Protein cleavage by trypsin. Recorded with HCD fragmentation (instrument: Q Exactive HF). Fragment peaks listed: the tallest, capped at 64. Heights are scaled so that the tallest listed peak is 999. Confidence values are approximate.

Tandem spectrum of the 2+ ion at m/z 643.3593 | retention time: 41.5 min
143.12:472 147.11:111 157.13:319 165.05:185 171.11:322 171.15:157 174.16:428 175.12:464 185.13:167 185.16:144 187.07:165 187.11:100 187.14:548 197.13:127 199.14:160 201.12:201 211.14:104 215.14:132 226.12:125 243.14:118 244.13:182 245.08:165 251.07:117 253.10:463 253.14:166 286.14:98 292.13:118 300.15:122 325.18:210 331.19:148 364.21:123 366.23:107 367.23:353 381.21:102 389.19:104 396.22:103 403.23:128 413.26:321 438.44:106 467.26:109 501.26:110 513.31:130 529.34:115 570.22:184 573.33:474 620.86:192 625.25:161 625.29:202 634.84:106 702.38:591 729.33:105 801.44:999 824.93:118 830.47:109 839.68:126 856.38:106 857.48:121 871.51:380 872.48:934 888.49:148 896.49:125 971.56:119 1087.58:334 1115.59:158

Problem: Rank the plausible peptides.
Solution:
  GIDKAVEAVVER | almost certain

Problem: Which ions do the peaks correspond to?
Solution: a2 at 143.12 | b2 at 171.11 | y1 at 175.12 | b3 at 286.14 | internal-AVE at 300.15 | b4-H2O at 396.22 | y3 at 403.23 | b5-H2O at 467.26 | y5 at 573.33 | y6 at 702.38 | y7 at 801.44 | y8 at 872.48 | y10 at 1115.59